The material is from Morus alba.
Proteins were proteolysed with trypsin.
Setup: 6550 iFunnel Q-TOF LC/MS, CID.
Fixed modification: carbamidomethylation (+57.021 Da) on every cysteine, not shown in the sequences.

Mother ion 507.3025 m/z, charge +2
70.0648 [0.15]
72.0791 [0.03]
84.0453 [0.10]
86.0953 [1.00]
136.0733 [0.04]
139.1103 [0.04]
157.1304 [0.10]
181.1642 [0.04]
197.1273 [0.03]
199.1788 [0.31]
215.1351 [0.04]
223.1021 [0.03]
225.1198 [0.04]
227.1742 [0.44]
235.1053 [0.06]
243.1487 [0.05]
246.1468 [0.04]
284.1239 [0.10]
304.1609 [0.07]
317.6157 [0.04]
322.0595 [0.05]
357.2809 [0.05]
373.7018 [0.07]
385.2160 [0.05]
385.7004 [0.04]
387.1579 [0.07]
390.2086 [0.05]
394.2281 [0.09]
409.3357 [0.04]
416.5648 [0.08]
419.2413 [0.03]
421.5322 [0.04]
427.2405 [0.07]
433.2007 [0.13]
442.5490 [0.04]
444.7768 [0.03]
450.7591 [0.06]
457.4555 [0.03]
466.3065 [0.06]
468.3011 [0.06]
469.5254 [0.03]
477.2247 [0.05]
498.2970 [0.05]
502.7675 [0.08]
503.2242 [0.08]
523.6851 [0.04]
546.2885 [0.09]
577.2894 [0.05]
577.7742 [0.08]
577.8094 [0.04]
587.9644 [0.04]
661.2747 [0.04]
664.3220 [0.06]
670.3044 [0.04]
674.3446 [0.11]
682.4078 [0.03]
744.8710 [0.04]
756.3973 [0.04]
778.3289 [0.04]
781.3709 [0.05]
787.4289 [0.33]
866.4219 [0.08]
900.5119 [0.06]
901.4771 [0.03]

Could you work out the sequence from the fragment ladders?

In neutral form, the 2+ precursor at m/z 507.3025 has a mass of 1012.590 Da.

y ions in order from the C-terminus, measured from water plus a proton (19.018):
y2 304.1609: +285.1431 = perhaps E + R, or V + W (order unknown)
y3 433.2007: +129.0398 = E
y4 546.2885: +113.0878 = L/I
y5 674.3446: +128.0561 = Q
y6 787.4289: +113.0843 = L/I
y7 900.5119: +113.0830 = L/I
Gap from the last y ion to MH+: 113.09 = L/I

That gives LLLQLE<285.1431>; these steps do not settle the rest. L stands for leucine or isoleucine, which have the same mass.

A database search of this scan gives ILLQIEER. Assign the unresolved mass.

285.1431 Da is ER, whose residues add up to 285.144.
The whole peptide comes to 1012.592 Da, against 1012.590 measured.

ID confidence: near certain
Peak identities: 84.05 E-18 immonium; 86.10 L/I immonium; 199.18 a2; 227.17 b2; 304.16 y2; 385.22 y6-18^2; 385.70 y6-17^2; 433.20 y3; 450.76 y7^2; 498.30 parent-18^2; 546.29 y4; 674.34 y5; 787.43 y6; 900.51 y7